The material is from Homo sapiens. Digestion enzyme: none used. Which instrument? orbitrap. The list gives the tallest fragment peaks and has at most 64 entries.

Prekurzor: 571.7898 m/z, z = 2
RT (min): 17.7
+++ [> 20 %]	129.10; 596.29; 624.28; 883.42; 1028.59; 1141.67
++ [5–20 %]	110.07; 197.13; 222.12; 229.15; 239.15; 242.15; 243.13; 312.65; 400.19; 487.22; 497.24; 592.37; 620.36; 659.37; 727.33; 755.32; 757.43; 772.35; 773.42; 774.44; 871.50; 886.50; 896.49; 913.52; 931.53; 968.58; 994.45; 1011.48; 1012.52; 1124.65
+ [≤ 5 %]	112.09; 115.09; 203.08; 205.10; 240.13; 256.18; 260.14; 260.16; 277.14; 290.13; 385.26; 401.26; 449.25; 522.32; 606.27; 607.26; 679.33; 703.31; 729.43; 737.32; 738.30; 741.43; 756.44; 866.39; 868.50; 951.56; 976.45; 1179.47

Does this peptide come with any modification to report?
Negative.

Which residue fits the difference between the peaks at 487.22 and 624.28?
The interval measures 137.06 and matches histidine (H), residue mass 137.06.

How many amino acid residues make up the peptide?
The peptide is 9 residues long.

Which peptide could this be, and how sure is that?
{"QRDSHMKQL": "near certain"}

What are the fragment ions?
immonium H at 110.07; immonium R-NH3 at 112.09; y2-H2O at 242.15; y2-NH3 at 243.13; y2 at 260.16; b5 2+ at 312.65; b3 at 400.19; b4 at 487.22; b8-H2O 2+ at 497.24; a5 at 596.29; b5-H2O at 606.27; b5-NH3 at 607.26; b5 at 624.28; a6 at 727.33; b6-H2O at 737.32; b6-NH3 at 738.30; b6 at 755.32; b7-NH3 at 866.39; b7 at 883.42; b8-NH3 at 994.45; b8 at 1011.48

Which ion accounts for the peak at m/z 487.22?
m/z 487.22 represents b4, namely the first 4 residues (QRDS), charge 1+.

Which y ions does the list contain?
y2.